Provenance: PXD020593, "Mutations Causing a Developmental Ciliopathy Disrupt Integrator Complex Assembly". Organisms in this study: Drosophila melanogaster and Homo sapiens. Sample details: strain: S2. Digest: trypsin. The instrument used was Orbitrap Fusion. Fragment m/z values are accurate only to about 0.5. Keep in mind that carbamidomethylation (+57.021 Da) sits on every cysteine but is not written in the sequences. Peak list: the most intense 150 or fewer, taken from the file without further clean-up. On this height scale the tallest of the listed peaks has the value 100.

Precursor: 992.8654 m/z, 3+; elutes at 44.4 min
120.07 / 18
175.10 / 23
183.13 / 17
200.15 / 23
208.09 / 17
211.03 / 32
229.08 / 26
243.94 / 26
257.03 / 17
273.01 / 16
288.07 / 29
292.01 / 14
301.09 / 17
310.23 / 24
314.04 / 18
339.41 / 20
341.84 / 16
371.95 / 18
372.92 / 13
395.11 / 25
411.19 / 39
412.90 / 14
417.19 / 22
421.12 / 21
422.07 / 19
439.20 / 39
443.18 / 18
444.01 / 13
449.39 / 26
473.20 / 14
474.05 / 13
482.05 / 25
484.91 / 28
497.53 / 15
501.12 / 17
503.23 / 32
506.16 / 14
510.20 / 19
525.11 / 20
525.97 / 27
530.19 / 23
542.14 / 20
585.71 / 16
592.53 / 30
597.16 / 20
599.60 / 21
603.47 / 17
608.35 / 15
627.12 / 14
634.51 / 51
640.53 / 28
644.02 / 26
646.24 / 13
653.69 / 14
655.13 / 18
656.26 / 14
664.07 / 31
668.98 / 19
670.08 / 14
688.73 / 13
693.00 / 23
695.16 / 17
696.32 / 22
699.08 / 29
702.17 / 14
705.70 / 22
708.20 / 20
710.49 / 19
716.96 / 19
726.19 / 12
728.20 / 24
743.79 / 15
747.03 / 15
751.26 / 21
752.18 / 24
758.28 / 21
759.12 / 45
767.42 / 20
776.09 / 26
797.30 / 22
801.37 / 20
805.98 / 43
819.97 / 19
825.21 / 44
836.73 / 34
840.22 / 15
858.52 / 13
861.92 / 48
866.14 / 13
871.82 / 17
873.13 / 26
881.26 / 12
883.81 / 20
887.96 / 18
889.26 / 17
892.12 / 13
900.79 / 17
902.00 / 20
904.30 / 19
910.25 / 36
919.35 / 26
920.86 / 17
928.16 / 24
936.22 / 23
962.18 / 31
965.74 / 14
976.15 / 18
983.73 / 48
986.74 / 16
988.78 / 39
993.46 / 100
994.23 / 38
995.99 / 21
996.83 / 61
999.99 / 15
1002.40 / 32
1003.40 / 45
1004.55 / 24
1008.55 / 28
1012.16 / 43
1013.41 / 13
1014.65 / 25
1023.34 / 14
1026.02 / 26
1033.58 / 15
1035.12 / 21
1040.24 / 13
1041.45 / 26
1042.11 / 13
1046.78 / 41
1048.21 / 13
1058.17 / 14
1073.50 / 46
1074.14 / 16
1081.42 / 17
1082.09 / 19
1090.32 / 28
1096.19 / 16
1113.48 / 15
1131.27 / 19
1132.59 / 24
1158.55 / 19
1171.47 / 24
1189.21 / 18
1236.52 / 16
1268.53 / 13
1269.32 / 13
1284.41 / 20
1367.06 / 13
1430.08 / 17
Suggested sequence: VEQGAGILDEIAAVPLVEVAEEDVLELR
Certainty: 99%
Theoretical neutral mass: 2975.5703 Da
Error: +1.4 ppm
Share of listed intensity explained: 8%
Bonds covered: 10 of 27
Source protein: Zinc finger 30C (zf30C, O44122)
Species: Drosophila melanogaster
Measured neutral mass: 2975.574 Da
Order not shown by the fragments: V1-E2, Q3-G6, L8-V14, P15-V19, E21-V24
Fragment ions: y1 (175.10), b2 (229.08), y2 (288.07), y3 (417.19), y4 (530.19), b6 (542.14), b7 (655.13), y14++ (805.98), y8 (1002.40), y9 (1073.50)